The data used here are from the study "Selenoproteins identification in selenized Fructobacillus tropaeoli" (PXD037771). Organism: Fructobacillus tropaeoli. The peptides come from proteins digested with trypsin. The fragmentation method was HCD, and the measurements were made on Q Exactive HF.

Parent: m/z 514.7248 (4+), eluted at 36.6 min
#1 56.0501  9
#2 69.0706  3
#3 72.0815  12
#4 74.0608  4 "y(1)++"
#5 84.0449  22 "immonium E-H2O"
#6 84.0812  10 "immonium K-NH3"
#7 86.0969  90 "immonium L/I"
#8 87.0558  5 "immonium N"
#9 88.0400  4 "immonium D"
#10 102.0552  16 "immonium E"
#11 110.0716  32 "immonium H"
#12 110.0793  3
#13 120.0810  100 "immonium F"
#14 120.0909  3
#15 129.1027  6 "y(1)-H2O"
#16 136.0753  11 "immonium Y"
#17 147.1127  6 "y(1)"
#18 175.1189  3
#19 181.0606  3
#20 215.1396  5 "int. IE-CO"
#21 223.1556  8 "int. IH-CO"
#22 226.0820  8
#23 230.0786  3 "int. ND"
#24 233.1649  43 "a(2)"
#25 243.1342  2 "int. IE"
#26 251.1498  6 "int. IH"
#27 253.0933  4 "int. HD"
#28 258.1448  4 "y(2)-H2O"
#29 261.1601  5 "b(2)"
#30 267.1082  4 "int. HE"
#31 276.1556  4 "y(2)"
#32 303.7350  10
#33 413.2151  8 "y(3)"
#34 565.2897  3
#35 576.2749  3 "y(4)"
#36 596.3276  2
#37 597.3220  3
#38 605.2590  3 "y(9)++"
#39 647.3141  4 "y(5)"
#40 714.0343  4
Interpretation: FIENDDIHDYM[Oxidation]AYHEK (0.90)
Modified residues: oxidation on M11 | Chemical formula: C91H126N22O31S | Calculated mass: 2054.8680 Da | Share of listed intensity explained: 86% | Backbone bonds with an ion: 7 of 15 | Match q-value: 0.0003 | Protein: Phosphoketolase (FTRO_0080320, A0A3F3H105) | Observed mass: 2054.870 Da